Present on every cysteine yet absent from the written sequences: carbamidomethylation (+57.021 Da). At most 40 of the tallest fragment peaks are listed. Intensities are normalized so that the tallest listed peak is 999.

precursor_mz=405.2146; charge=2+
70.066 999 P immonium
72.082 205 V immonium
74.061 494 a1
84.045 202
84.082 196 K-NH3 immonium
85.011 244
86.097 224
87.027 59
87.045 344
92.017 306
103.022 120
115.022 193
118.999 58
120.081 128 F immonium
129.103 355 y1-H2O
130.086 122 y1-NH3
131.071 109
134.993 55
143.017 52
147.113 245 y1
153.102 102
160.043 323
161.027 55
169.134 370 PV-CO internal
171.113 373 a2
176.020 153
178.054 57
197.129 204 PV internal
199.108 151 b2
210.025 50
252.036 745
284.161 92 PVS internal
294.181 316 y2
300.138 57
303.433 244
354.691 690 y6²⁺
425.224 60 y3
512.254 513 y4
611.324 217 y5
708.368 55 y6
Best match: TPVSMFK - 0.99
Molecular formula: C37H60N8O10S; Mass error: -0.8 ppm; Bond coverage: 6 of 6; Protein match: RanBD1 domain-containing protein (Dvir\GJ22132, B4LJM3); Residues: 178-184; Taxon: Drosophila virilis; Neutral mass: 808.415 Da; Order not shown by the fragments: none

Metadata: Sample from Drosophila virilis. Sample conditions: treatment: FLAG pull-down of MSL2vir-FLAG; extract: anti-FLAG affinity purification, on-bead tryptic digest. The proteins had been digested by trypsin. Fragmentation: HCD; instrument: Q Exactive HF.